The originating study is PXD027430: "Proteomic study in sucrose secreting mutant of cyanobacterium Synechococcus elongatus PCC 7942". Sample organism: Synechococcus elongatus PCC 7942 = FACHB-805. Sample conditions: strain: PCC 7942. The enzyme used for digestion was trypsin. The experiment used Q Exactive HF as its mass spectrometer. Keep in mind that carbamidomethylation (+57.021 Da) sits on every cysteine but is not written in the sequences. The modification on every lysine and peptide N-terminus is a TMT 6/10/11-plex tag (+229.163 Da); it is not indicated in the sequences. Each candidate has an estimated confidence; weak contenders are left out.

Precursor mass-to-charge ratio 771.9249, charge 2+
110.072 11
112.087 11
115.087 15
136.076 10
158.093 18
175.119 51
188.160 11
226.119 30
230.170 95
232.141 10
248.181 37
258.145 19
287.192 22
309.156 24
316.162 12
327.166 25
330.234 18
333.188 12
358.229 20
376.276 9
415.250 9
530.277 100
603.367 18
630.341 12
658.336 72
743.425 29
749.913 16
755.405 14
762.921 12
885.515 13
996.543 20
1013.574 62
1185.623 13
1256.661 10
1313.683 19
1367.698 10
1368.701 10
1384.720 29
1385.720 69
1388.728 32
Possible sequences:
* GAGDQLPQTLTGR | 0.99
PTMs: only the fixed ones | Chemical formula: C62[13C]4H112N19[15N]O22 | Mass error: -0.8 ppm | Share of listed intensity explained: 65% | Bonds covered: 8 of 12 | Neutral mass: 1541.835 Da | Order taken from the database: L6-L10
Fragment assignments:
b4: 530.28
cleaved tag: 230.17
b5: 658.34
y9: 1013.57
y1: 175.12
internal PQ: 226.12
internal PQT: 327.17
internal PQT-18: 309.16
b1: 287.19
b2: 358.23
y1-17: 158.09
a2: 330.23
y7-17: 755.41
y8: 885.52
y11: 1185.62
y3-17: 316.16
a5: 630.34
y3: 333.19
precursor-18^2: 762.92
imm(R-17): 112.09
y2: 232.14
y12: 1256.66
b3: 415.25